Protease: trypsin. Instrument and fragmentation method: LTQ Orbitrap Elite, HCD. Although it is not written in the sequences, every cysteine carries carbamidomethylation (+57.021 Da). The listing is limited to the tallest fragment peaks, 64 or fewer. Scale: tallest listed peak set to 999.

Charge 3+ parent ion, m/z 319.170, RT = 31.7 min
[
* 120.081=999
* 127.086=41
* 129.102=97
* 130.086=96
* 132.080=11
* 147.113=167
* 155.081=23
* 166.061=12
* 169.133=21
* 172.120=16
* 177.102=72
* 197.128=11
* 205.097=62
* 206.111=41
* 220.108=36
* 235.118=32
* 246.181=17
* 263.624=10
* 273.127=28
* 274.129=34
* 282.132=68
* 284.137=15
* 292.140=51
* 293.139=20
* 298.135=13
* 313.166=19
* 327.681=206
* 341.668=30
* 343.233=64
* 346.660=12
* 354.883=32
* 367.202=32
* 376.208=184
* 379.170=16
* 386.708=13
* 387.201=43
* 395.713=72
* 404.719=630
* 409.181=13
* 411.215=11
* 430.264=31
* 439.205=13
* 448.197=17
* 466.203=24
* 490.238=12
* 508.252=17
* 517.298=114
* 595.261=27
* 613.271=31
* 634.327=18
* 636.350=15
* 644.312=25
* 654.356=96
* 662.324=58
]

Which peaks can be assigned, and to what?
147.113 (y1); 246.181 (y2); 343.233 (y3); 172.120 (y3^2); 430.264 (y4); 517.298 (y5); 654.356 (y6); 327.681 (y6^2); 376.208 (y7^2); 404.719 (y8^2); 205.097 (b2); 439.205 (b4); 220.108 (b4^2); 263.624 (b5^2); 613.271 (b6); 129.102 (y1-H2O); 130.086 (y1-NH3); 636.350 (y6-H2O); 367.202 (y7-H2O^2); 395.713 (y8-H2O^2); 284.137 (b3-H2O); 595.261 (b6-H2O); 298.135 (b6-H2O^2); 346.660 (b7-H2O^2); 177.102 (a2); 411.215 (a4); 313.166 (precursor-H2O^3); 127.086 (GP-CO internal); 155.081 (GP internal); 169.133 (PV-CO internal); 197.128 (PV internal); 235.118 (PH internal); 292.140 (GPH internal); 379.170 (GPHS internal); 409.181 (PHSS internal); 120.081 (immonium F)

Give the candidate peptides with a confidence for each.
1) FGPHSSPVK | 0.99

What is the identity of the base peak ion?
m/z 120.081 is due to immonium F, that is, the immonium ion of phenylalanine.